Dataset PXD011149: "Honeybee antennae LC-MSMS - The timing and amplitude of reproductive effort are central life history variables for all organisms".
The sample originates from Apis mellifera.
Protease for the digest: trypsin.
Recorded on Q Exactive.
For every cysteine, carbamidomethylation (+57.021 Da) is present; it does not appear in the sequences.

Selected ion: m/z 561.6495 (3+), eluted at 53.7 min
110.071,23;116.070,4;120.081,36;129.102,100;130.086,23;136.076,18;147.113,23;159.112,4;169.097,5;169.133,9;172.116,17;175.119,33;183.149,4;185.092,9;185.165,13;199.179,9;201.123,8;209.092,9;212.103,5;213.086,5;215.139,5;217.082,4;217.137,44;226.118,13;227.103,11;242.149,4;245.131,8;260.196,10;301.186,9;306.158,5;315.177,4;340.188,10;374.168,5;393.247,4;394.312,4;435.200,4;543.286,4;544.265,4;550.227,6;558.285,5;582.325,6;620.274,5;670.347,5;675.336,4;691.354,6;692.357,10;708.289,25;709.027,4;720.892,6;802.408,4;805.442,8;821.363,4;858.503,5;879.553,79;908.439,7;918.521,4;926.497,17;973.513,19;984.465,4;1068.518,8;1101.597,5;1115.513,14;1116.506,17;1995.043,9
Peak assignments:
- y(1)-H2O, 129.10
- y(1)-NH3, 130.09
- y(1), 147.11
- y(8), 973.51
- b(2)-NH3, 226.12
- y(2), 260.20
- y(12)²⁺, 720.89
- b(5), 582.33
- y(9), 1101.60
- y(7), 858.50
Top candidate: KNPELKDEDIQILK (prob. 90%)
Modified residues: none
Molecular formula: C74H127N19O25
Monoisotopic mass: 1681.9251 Da
Share of listed intensity explained: 27%
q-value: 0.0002
Organism: Apis mellifera
Order taken from the database: K1-N2, P3-L5, E8-I12